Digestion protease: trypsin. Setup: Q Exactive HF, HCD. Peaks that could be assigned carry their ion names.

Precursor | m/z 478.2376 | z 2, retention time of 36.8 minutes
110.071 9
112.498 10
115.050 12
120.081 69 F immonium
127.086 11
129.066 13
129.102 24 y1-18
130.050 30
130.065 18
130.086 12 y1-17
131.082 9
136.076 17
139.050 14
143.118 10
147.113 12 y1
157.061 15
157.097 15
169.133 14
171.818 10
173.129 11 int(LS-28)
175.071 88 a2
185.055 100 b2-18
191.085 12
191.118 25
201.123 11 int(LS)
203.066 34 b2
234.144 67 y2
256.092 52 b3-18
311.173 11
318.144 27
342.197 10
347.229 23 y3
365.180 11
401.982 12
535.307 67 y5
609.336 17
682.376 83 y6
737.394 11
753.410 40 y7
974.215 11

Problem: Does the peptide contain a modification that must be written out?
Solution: No modifications to list.

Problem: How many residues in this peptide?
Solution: Its length is 9 residues.

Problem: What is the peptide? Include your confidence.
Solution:
1. DSAFSTLSK (90%)